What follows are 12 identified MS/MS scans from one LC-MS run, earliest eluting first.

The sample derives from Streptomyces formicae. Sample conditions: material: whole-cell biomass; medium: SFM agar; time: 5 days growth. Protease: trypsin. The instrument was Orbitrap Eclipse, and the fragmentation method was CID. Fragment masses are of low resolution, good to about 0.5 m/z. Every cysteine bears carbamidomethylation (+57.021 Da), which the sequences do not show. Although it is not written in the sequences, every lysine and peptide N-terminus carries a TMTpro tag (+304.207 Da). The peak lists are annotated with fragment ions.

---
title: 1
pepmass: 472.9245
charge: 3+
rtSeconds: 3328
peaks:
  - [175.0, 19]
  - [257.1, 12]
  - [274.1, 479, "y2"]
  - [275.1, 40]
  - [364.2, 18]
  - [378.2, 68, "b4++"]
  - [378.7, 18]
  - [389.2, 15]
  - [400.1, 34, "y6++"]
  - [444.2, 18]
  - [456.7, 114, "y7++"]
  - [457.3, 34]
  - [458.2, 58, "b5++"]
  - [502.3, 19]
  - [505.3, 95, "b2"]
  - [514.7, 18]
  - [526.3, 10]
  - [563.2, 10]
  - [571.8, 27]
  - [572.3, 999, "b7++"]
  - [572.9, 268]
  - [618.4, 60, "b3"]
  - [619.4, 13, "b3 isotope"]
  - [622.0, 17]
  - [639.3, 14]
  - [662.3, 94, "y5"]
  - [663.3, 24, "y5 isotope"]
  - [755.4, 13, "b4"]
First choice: AELHCLDVR [almost certain, 99%]
Modified residues: only the fixed ones; Error: +0.1 ppm; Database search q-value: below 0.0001; Precursor neutral mass: 1415.752 Da; Order taken from the database: A1-E2, L6-D7, V8-R9

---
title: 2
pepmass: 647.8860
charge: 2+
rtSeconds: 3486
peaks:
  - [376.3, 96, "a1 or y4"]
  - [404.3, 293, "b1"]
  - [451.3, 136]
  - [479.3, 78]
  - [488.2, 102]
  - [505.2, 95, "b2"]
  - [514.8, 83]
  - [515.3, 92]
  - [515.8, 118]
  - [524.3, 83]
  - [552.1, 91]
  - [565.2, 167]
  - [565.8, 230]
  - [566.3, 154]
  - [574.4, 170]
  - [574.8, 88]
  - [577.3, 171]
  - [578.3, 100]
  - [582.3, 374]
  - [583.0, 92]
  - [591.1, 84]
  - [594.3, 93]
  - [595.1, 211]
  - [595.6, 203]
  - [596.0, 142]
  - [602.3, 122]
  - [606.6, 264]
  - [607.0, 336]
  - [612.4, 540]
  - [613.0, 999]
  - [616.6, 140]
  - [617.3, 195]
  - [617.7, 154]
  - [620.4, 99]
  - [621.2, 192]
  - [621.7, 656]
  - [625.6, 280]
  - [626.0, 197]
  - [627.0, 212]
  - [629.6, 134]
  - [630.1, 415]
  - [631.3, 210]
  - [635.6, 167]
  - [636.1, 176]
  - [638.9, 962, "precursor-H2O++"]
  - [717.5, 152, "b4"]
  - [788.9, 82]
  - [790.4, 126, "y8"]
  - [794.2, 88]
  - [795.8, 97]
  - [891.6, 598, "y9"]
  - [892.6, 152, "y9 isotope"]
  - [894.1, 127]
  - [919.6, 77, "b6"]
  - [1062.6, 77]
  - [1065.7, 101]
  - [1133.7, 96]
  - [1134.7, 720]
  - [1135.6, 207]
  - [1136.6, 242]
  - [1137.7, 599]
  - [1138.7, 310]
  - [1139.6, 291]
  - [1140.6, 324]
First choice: VTLVTTGSGR [highly likely, 90%]
Modified residues: only the fixed ones; Error: -0.2 ppm; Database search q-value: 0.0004; Precursor neutral mass: 1293.757 Da; Order taken from the database: L3-V4, G7-R10

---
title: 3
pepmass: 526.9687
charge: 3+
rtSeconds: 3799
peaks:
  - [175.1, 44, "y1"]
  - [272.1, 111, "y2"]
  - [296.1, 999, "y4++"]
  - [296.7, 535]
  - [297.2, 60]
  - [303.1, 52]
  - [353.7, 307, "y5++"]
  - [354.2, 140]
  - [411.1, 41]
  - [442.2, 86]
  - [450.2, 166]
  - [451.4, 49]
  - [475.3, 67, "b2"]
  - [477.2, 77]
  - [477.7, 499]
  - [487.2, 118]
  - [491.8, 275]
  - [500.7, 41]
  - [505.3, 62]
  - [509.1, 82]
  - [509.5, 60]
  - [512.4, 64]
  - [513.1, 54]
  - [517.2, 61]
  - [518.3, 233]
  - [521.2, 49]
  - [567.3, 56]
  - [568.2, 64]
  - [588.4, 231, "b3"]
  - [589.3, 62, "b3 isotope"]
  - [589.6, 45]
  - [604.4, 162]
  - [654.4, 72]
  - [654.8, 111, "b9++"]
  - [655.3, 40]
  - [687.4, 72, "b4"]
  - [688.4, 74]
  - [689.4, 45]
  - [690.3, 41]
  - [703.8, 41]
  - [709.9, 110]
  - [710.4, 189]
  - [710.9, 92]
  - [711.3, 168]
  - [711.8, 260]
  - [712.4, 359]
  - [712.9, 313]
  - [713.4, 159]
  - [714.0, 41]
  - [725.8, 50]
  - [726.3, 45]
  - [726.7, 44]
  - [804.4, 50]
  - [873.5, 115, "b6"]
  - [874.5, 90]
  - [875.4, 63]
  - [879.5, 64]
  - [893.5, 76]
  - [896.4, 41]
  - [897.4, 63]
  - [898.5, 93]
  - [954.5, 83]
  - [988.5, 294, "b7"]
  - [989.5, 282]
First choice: GLLVADDYRPR [almost certain, 99%]
Modified residues: only the fixed ones; Error: -0.5 ppm; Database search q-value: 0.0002; Precursor neutral mass: 1577.884 Da; Order taken from the database: G1-L2, A5-D6, Y8-R9

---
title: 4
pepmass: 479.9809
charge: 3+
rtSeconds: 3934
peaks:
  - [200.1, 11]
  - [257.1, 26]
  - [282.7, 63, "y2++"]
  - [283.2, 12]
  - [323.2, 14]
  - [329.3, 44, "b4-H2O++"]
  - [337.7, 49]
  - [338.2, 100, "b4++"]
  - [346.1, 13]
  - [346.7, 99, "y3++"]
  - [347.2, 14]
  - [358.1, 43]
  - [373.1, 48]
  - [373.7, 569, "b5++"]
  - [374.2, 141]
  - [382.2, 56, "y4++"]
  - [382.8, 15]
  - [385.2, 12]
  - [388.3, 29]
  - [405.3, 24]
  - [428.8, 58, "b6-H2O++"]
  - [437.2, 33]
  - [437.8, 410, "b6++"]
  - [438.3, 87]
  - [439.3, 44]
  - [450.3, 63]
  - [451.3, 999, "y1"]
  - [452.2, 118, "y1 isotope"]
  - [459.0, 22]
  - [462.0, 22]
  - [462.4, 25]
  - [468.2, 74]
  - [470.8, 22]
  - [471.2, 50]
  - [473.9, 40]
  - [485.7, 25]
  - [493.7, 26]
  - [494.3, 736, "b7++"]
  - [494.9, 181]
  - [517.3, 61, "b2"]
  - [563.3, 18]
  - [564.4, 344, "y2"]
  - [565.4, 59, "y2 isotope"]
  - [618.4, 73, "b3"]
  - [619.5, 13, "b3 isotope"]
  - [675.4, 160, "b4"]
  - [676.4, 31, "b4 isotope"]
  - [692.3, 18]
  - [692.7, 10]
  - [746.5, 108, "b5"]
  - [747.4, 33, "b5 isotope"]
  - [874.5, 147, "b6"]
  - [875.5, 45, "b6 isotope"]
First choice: VLTGAQLK [almost certain, 98%]
Modified residues: only the fixed ones; Error: -0.2 ppm; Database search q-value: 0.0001; Precursor neutral mass: 1436.921 Da; Order taken from the database: V1-L2

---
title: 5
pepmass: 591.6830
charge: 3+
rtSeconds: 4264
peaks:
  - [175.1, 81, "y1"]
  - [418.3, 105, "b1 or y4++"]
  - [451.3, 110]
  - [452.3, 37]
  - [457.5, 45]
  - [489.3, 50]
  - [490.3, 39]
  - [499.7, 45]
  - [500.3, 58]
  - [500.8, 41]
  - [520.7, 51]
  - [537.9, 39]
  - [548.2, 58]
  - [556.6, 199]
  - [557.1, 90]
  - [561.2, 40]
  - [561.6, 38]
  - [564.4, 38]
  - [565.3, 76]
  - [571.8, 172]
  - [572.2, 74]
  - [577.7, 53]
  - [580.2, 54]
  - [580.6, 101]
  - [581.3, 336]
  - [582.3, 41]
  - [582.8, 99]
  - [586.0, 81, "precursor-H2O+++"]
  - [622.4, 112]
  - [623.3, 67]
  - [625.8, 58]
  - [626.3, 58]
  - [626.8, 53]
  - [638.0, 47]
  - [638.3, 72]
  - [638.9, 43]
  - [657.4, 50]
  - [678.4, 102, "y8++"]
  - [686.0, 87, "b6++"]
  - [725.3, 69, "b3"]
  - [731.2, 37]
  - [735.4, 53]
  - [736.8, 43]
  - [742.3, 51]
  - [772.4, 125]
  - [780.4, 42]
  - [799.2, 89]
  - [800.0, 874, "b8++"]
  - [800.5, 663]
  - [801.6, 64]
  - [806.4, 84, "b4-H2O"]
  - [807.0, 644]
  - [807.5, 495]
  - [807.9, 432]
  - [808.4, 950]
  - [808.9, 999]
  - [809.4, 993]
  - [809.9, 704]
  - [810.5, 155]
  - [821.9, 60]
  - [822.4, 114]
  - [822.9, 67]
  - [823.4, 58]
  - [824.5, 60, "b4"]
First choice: ICFVNKLDR [highly likely, 90%]
Modified residues: only the fixed ones; Error: +0.4 ppm; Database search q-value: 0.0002; Precursor neutral mass: 1772.027 Da; Order taken from the database: C2-F3, N5-K6, L7-D8

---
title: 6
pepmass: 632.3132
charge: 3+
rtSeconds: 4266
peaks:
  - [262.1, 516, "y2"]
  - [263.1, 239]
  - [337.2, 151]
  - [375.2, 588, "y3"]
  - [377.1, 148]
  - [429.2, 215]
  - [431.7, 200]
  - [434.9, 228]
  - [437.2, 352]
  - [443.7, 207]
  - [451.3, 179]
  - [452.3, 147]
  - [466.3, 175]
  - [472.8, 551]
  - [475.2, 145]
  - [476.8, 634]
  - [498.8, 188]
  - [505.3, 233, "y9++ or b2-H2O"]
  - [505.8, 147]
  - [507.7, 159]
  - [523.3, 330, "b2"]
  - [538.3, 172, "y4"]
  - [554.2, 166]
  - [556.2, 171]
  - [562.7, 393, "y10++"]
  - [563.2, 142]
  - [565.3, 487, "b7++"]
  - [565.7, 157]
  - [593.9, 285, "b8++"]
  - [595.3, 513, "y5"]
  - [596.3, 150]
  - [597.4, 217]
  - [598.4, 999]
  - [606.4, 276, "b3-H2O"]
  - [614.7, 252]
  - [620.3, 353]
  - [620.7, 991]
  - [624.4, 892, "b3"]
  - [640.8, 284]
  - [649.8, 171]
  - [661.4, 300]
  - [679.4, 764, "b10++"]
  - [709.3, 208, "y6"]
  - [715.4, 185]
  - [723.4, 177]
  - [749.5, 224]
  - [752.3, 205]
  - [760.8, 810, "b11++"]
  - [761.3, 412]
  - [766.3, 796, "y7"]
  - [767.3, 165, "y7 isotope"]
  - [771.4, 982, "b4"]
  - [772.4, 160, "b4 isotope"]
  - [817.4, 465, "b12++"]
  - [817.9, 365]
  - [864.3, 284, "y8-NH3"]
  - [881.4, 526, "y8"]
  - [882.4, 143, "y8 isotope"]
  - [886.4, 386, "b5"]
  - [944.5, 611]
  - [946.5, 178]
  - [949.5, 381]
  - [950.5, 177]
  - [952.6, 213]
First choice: FATFDQDGNGYISR [almost certain, 99%]
Modified residues: only the fixed ones; Error: -0.2 ppm; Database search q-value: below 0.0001; Precursor neutral mass: 1893.918 Da; Order taken from the database: F1-A2, S13-R14

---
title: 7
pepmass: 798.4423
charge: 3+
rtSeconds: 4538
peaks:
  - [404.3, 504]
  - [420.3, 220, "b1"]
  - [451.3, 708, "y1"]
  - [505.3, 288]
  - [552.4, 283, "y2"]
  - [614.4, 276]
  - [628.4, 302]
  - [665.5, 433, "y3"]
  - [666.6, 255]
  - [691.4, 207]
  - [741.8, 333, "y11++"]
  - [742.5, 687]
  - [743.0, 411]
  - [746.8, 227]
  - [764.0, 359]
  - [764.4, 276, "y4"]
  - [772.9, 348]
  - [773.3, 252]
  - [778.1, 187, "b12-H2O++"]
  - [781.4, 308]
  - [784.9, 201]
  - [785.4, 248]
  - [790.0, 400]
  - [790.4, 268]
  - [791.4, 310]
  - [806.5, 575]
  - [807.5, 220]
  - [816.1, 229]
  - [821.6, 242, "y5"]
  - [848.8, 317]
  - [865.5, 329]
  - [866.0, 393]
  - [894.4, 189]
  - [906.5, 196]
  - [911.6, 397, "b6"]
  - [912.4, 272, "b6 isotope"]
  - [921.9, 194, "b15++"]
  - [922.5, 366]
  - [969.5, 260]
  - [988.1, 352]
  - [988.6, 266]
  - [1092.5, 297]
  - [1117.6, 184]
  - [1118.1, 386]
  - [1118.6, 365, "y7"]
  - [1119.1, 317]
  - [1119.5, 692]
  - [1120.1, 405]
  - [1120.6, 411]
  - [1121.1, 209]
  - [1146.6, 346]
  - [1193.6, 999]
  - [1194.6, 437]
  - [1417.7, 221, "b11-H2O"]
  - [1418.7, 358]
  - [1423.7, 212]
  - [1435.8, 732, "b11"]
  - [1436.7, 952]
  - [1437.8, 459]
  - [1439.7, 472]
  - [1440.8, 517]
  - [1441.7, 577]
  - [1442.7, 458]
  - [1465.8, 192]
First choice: DGYASLPGPLCHGVITK [almost certain, 99%]
Modified residues: only the fixed ones; Error: -0.8 ppm; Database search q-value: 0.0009; Precursor neutral mass: 2392.305 Da; Order taken from the database: G2-L6, P7-L10

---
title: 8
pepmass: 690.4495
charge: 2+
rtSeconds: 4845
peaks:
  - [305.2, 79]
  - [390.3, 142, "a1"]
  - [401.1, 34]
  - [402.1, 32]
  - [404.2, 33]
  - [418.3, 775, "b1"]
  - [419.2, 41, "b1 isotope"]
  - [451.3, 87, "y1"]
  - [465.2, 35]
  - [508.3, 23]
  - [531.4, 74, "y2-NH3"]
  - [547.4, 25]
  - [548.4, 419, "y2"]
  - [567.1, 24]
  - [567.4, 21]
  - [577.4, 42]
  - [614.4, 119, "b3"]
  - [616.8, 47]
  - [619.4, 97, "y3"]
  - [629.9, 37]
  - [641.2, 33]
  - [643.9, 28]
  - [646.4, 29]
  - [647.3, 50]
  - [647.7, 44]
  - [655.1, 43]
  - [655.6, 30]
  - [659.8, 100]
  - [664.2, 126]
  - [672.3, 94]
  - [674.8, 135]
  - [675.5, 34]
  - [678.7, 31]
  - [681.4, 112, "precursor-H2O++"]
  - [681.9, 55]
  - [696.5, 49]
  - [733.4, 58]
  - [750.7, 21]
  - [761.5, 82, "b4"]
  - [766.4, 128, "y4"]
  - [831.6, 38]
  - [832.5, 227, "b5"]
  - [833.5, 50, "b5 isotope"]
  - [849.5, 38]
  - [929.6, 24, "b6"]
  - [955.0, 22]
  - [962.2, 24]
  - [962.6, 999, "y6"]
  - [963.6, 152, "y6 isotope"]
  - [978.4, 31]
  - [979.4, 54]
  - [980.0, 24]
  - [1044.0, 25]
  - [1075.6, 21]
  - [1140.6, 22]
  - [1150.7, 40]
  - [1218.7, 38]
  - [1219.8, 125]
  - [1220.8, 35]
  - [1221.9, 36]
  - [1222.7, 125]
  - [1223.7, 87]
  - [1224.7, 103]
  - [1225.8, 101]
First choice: LPVFAPK [almost certain, 99%]
Modified residues: only the fixed ones; Error: +0.8 ppm; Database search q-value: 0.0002; Precursor neutral mass: 1378.884 Da; Order taken from the database: P2-V3

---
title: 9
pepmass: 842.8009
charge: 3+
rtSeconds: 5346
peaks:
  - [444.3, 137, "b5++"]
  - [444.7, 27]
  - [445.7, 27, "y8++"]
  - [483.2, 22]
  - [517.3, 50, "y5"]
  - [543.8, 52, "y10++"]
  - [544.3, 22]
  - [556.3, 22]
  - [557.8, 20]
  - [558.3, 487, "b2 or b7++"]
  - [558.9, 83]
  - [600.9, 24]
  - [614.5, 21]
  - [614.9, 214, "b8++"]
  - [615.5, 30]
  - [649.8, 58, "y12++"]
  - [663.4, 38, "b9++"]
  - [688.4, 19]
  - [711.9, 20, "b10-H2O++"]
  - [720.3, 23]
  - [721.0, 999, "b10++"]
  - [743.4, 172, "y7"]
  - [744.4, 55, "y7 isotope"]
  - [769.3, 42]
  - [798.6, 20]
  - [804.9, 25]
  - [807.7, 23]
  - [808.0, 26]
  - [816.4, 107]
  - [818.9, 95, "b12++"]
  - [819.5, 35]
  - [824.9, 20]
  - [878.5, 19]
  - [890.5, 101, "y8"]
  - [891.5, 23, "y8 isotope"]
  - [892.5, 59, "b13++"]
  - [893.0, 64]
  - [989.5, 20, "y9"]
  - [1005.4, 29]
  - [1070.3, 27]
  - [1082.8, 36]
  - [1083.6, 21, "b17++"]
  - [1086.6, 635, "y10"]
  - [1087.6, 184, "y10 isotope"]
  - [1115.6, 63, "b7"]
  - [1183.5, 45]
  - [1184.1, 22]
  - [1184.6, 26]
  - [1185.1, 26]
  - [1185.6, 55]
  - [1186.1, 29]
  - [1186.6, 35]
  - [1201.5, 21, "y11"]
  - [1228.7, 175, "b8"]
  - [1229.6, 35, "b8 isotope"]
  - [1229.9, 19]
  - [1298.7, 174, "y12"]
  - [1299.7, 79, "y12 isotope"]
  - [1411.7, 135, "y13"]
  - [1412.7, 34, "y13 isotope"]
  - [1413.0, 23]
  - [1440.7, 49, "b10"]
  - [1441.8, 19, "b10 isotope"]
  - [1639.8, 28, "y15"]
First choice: RPLTDLDLPDPVFPEGVSVR [almost certain, 99%]
Modified residues: only the fixed ones; Error: -0.2 ppm; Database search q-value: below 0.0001; Precursor neutral mass: 2525.381 Da; Order taken from the database: R1-D5, L6-D7, P14-E15, G16-V17, S18-R20

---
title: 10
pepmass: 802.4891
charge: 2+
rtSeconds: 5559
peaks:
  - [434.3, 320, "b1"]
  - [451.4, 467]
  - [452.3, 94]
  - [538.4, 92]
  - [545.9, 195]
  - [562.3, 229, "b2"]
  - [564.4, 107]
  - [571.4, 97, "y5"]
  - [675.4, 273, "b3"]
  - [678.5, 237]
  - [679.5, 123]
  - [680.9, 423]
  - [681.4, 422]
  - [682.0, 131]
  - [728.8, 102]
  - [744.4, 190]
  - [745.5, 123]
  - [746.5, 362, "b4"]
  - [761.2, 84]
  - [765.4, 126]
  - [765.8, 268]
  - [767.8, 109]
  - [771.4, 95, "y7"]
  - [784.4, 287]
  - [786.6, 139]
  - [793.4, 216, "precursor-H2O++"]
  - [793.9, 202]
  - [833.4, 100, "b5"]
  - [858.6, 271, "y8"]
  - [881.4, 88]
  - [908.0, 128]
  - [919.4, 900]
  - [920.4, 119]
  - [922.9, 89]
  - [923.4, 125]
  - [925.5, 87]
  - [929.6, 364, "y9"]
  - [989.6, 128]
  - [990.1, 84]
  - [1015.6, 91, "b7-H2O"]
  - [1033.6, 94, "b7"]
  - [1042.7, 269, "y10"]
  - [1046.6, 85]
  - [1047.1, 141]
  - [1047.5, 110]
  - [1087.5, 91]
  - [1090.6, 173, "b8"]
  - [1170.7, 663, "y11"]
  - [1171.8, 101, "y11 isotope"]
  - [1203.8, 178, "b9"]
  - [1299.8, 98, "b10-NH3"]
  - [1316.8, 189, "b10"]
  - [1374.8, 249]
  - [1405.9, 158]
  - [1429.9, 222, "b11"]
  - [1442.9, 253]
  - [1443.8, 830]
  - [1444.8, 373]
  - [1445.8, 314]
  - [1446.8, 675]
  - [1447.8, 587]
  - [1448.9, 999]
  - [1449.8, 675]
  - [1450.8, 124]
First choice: EQLASSLGLLIR [almost certain, 99%]
Modified residues: only the fixed ones; Error: +0.4 ppm; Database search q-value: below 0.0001; Precursor neutral mass: 1602.964 Da; Order taken from the database: S6-L7

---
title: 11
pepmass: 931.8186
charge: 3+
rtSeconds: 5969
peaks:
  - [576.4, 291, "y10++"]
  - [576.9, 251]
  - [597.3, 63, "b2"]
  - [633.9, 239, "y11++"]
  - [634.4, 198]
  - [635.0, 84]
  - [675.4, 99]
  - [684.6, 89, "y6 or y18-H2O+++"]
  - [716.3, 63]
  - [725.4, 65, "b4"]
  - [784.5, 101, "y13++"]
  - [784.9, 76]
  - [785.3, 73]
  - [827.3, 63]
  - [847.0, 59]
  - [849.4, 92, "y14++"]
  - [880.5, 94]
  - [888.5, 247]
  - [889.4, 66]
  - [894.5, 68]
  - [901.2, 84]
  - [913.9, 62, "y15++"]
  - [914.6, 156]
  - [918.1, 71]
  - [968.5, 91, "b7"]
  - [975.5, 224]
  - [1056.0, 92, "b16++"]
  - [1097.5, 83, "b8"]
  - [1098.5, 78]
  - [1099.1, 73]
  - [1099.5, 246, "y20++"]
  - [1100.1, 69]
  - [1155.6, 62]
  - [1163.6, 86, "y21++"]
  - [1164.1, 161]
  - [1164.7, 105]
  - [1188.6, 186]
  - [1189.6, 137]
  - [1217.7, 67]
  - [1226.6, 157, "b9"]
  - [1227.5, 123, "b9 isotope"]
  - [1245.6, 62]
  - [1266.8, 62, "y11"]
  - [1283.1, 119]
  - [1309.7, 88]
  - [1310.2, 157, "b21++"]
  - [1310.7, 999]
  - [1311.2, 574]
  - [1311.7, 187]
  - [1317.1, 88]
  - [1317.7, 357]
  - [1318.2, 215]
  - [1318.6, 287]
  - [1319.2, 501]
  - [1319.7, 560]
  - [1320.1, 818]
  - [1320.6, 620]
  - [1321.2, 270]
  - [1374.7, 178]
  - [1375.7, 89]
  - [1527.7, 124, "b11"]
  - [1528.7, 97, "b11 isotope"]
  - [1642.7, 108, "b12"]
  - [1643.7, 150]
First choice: YEGATAAEEWDDLVVRPLLADR [highly likely, 90%]
Modified residues: only the fixed ones; Error: +1.2 ppm; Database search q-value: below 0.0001; Precursor neutral mass: 2792.434 Da; Order taken from the database: G3-A4, T5-A7, W10-D11, L13-R16, P17-D21

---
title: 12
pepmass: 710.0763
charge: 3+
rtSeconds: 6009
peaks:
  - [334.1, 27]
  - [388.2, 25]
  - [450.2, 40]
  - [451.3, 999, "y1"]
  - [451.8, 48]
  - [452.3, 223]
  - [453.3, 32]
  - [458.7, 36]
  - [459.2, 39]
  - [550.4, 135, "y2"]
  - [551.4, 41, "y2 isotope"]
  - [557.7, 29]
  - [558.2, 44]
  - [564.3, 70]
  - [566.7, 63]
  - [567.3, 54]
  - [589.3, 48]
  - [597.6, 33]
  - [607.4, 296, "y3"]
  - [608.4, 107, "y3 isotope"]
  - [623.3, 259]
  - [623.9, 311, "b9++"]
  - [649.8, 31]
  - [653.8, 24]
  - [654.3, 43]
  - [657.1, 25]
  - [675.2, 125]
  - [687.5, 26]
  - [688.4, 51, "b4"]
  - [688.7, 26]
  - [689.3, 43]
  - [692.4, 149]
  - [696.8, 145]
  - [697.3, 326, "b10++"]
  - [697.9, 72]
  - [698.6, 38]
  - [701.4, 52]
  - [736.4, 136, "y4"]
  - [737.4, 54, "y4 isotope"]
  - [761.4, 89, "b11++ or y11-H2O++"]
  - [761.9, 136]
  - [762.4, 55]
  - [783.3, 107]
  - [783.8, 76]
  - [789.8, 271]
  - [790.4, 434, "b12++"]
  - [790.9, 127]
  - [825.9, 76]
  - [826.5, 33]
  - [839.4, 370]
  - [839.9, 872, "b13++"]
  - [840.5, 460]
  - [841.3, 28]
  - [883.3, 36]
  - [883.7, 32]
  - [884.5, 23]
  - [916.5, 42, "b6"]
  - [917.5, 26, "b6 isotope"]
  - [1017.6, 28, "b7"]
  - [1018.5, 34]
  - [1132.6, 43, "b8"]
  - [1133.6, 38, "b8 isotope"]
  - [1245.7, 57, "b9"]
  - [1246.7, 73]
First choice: GQVVDLTDLFEGVK [almost certain, 99%]
Modified residues: only the fixed ones; Error: -0.1 ppm; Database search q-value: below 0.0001; Precursor neutral mass: 2127.207 Da; Order taken from the database: G1-V4, D5-L6